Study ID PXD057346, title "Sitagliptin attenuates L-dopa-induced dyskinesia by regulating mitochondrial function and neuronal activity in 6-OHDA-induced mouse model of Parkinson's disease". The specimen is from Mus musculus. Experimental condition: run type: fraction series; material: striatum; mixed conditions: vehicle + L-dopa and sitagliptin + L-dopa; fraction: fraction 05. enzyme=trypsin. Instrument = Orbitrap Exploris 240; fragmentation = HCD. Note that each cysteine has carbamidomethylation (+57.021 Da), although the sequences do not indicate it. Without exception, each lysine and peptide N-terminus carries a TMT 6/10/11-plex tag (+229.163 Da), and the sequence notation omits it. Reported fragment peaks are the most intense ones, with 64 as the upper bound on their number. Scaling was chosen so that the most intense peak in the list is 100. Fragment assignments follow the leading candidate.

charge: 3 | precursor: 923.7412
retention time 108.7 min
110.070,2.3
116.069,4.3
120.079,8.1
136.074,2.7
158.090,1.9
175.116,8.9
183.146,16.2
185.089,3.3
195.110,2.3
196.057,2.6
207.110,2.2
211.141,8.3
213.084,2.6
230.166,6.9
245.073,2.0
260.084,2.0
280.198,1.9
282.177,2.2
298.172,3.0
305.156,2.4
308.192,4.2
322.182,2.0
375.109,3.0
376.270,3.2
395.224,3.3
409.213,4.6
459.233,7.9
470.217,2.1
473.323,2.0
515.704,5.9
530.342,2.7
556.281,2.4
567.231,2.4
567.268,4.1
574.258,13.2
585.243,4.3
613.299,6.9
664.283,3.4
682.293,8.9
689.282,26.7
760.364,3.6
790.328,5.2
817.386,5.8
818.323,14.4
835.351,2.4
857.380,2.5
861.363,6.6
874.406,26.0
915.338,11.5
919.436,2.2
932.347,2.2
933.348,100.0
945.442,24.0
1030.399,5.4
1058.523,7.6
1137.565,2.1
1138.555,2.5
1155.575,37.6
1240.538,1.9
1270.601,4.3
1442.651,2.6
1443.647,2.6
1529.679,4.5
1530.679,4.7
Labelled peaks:
175.116 y1 +R
322.182 y2 +F
409.213 y3 +S
556.281 y4 +F
613.299 y5 +G
760.364 y6 +F
817.386 y7 +G
874.406 y8 +G
945.442 y9 +A
1058.523 y10 +L
1155.575 y11 +P
1270.601 y12 +D
1442.651 y14 +GD
1529.679 y15 +S
459.233 b3 +GGD
574.258 b4 +D
689.282 b5 +D
818.323 b6 +E
933.348 b7 +D
1030.399 b8 +P
1240.538 b10 +PL
158.090 y1-NH3
305.156 y2-NH3
857.380 y8-NH3
1137.565 y11-H2O
1138.555 y11-NH3
915.338 b7-H2O
790.328 a6
183.146 int. PL-CO
185.089 int. DP-CO
195.110 int. PP
211.141 int. PL
213.084 int. DP
245.073 int. DE
260.084 int. SGD
282.177 int. PLA
298.172 int. PLS
308.192 int. PPL
375.109 int. SGDD
395.224 int. PPLS
470.217 int. PLSGD
567.268 int. PPLSGD
585.243 int. PLSGDD
120.079 F immonium
230.166 intact tag
1443.647 y14 iso1
1530.679 y15 iso1
Hits:
#1 GGDDDEDPPLSGDDPLAGGFGFSFR, 99%
Elemental formula: C118[13C]4H174N29[15N]O44; Calculated mass: 2768.2405 Da; Intensity explained: 88%; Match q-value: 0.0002; From protein: Adenylate cyclase type 5 (Adcy5, P84309); Taxon: Mus musculus